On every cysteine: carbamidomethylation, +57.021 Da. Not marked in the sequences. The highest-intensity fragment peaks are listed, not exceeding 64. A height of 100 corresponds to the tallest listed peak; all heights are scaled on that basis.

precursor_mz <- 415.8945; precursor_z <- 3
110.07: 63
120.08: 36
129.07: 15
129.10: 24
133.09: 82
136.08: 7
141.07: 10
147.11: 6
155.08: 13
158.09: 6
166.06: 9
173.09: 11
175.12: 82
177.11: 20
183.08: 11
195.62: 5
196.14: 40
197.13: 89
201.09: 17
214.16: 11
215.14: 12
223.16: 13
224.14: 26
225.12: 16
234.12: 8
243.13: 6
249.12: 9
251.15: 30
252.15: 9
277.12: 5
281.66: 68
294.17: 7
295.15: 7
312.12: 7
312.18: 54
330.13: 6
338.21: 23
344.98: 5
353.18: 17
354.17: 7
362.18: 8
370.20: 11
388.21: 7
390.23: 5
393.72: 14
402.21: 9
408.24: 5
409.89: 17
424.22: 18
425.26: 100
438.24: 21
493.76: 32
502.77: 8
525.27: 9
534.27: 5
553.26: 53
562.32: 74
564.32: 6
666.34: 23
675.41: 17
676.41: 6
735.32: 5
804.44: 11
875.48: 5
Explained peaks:
110.07 imm(H)
158.09 y(1)-NH3
173.09 EA-CO internal
175.12 y(1)
183.08 EA-H2O internal
201.09 EA internal
214.16 a(2)
215.14 LE-CO internal
223.16 IH-CO internal
224.14 b(2)-H2O
225.12 b(2)-NH3
243.13 LE internal
251.15 IH internal
281.66 y(4)^2
294.17 y(2)-H2O
295.15 y(2)-NH3
312.12 EAE-H2O internal
312.18 y(2)
330.13 EAE internal
338.21 y(5)^2
353.18 b(3)-H2O
354.17 b(3)-NH3
388.21 HLH internal
393.72 y(6)-H2O^2
402.21 b(7)-H2O^2
408.24 y(3)-NH3
409.89 parent-H2O^3
424.22 b(4)-H2O
425.26 y(3)
438.24 y(7)^2
493.76 y(8)-H2O^2
502.77 y(8)^2
553.26 b(5)-H2O
562.32 y(4)
666.34 b(6)-H2O
804.44 y(6)
875.48 y(7)
Peptide: QLEAEIHLHR, confident
Mods: none | Molecular formula: C54H88N18O16 | Monoisotopic mass: 1244.6626 Da | Explained intensity: 66% | Bonds covered: 8 of 9 | Species: Homo sapiens | Order not fixed by the main ion series: Q1-L2

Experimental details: Sample organism: Homo sapiens. MS2 fragmentation method: HCD.